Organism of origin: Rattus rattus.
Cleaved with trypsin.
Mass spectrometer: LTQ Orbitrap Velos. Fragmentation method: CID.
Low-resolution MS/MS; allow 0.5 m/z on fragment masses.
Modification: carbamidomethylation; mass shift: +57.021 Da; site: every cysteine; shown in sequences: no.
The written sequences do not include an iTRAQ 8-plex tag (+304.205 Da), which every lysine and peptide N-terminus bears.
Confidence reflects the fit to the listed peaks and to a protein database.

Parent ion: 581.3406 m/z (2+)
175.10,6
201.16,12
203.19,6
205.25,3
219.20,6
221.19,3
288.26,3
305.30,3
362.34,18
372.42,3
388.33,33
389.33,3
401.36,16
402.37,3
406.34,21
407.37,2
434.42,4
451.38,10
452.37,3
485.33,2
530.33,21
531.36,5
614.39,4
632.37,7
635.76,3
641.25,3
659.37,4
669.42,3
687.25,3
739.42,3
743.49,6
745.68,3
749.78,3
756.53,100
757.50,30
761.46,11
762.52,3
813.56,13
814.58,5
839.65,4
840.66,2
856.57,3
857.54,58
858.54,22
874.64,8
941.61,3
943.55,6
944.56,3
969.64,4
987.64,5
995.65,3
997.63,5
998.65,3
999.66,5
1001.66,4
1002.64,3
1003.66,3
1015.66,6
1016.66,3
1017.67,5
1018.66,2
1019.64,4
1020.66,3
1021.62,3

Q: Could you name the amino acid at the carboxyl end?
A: R, that is, arginine.

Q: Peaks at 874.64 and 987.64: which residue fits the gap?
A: That is a gap of 113.00, so it matches leucine or isoleucine (L/I) (residue mass 113.08).

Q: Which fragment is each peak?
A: 175.10 y_1, 288.26 y_2, 401.36 y_3, 402.37 y_3 iso1, 406.34 b_1, 407.37 b_1 iso1, 485.33 b_2-H2O, 530.33 y_4, 531.36 y_4 iso1, 614.39 b_3-H2O, 632.37 b_3, 659.37 y_5, 739.42 y_6-NH3, 743.49 b_4-H2O, 756.53 y_6, 757.50 y_6 iso1, 761.46 b_4, 762.52 b_4 iso1, 856.57 b_5-H2O, 874.64 b_5, 969.64 b_6-H2O, 987.64 b_6

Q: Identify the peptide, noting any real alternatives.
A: TPEELLR
Estimated confidence: 0.99